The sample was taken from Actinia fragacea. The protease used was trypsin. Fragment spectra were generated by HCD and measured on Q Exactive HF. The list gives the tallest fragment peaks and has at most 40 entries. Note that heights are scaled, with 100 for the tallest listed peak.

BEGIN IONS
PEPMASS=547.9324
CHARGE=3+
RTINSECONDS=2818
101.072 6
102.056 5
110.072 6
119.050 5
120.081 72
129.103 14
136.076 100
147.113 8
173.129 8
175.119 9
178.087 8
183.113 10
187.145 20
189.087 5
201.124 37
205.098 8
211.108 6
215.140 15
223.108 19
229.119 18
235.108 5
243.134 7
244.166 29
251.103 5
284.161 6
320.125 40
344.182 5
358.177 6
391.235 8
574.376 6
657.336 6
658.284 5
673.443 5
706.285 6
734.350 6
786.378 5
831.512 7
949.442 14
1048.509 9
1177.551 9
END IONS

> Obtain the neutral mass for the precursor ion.
1640.775 Da, found by subtracting 1.00728 from the m/z and multiplying the difference by 3.

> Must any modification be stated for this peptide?
No, there is none to report.

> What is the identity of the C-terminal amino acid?
Lysine, i.e. K.

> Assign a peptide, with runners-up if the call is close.
YSTLEVYEHEFPK (99%)

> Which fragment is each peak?
102.056 Imm-E, 110.072 Imm-H, 120.081 Imm-F, 129.103 y1-H2O, 136.076 Imm-Y, 147.113 y1, 187.145 internal TL-CO, 189.087 internal ST, 201.124 internal EV-CO, 211.108 internal EV-H2O, 215.140 internal TL, 223.108 a2, 229.119 internal EV, 243.134 internal LE, 244.166 y2, 251.103 b2, 344.182 internal TLE, 391.235 y3, 657.336 y5, 786.378 y6, 949.442 y7, 1048.509 y8, 1177.551 y9